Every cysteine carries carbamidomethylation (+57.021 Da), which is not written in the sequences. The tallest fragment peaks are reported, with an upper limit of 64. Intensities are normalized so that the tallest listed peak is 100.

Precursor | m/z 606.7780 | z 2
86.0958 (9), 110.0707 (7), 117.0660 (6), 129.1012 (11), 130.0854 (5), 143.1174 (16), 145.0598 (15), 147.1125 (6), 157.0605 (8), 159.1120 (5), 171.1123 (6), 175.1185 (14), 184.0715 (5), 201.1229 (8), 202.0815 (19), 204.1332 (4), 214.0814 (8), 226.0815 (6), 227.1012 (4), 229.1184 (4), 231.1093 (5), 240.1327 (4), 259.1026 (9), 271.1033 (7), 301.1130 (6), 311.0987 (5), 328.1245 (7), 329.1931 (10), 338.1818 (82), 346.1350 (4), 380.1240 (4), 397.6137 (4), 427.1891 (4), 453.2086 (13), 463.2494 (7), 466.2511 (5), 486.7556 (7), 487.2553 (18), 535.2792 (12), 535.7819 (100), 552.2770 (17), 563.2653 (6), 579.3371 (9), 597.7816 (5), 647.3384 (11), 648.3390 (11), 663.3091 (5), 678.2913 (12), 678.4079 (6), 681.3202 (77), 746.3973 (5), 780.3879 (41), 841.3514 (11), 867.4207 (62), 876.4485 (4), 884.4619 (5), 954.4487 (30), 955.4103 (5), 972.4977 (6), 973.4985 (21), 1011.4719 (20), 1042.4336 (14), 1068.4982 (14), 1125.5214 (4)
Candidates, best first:
1) SGGGSSVEVDYR [confident]
Mods: none
Calculated monoisotopic mass: 1211.5418 Da
Error: -0.3 ppm
Organism: Toxoplasma gondii
Neutral mass: 1211.541 Da
Order not fixed by the main ion series: none
Assignments:
86.0958 9 none
110.0707 7 none
117.0660 6 a2
129.1012 11 none
130.0854 5 none
143.1174 16 none
145.0598 15 b2
147.1125 6 none
157.0605 8 none
159.1120 5 none
171.1123 6 none
175.1185 14 y1
184.0715 5 b3-H2O
201.1229 8 internal VE-CO
202.0815 19 b3
204.1332 4 none
214.0814 8 none
226.0815 6 none
227.1012 4 none
229.1184 4 internal VE
231.1093 5 a4
240.1327 4 none
259.1026 9 b4
271.1033 7 none
301.1130 6 none
311.0987 5 none
328.1245 7 b5-H2O
329.1931 10 none
338.1818 82 y2
346.1350 4 b5
380.1240 4 none
397.6137 4 none
427.1891 4 none
453.2086 13 y3
463.2494 7 none
466.2511 5 none
486.7556 7 none
487.2553 18 none
535.2792 12 none
535.7819 100 none
552.2770 17 y4
563.2653 6 y11²⁺
579.3371 9 none
597.7816 5 none
647.3384 11 none
648.3390 11 none
663.3091 5 y5-H2O
678.2913 12 none
678.4079 6 none
681.3202 77 y5
746.3973 5 none
780.3879 41 y6
841.3514 11 none
867.4207 62 y7
876.4485 4 none
884.4619 5 none
954.4487 30 y8
955.4103 5 none
972.4977 6 none
973.4985 21 none
1011.4719 20 y9
1042.4336 14 none
1068.4982 14 y10
1125.5214 4 y11

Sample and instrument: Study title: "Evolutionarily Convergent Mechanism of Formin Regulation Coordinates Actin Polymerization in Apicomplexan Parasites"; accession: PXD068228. The sample was sourced from Toxoplasma gondii ME49. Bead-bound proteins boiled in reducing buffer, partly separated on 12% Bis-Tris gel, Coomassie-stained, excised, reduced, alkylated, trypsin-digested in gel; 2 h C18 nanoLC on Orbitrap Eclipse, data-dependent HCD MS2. Sample conditions: strain: ME49; extract: in-gel tryptic digest. The digestion used trypsin. Mass spectrometer used: Orbitrap Eclipse.